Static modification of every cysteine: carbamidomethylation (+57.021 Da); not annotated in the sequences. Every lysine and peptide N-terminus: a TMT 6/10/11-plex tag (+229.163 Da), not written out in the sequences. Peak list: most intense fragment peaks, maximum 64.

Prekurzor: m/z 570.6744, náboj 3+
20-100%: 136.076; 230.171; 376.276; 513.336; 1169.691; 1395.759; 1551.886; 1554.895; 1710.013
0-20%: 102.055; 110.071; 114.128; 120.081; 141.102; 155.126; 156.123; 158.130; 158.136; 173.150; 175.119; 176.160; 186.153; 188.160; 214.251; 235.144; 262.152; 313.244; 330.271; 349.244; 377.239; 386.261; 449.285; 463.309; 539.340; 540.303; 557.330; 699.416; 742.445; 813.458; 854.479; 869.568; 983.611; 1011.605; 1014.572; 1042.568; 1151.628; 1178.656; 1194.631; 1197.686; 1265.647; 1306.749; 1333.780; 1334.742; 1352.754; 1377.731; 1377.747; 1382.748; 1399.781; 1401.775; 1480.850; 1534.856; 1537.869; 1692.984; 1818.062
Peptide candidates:
* FYKNWHK (99%)
PTMs: only the fixed ones | Formula: C75[13C]12H127N16[15N]3O16 | Theoretical neutral mass: 1709.0022 Da | Error: -0.5 ppm | Intensity explained: 54% | Bond coverage: 6 of 6 | Protein match: Large ribosomal subunit protein uL3 (RPL3, P39023) | Position in protein: 118-124
Ion assignments: Imm-H = 110.071, Imm-F = 120.081, Imm-Y = 136.076, cleaved tag = 230.171, a1 = 349.244, y1 = 376.276, b1 = 377.239, b3++ = 449.285, y2 = 513.336, b2 = 540.303, y3 = 699.416, y4 = 813.458, a3 = 869.568, a4 = 983.611, b4 = 1011.605, a5 = 1169.691, b5 = 1197.686, a6 = 1306.749, y6 = 1333.780, b6 = 1334.742, p = 1710.013

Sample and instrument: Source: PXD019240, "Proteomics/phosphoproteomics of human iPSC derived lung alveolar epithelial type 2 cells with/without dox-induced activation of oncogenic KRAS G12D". Source species: Homo sapiens. The sample: strain: iPSC line with NKX2-1 GFP and SFTPC tdTomato reporters; material: iPSC-derived alveolar epithelial type 2 cells; genotype: doxycycline-inducible KRAS G12D in AAVS1; extract: whole proteome; tmt mix: doxycycline vs vehicle. Enzyme used for proteolysis: trypsin. Spectra from Q Exactive HF-X. Note that fragments of known charge are reported as if singly charged.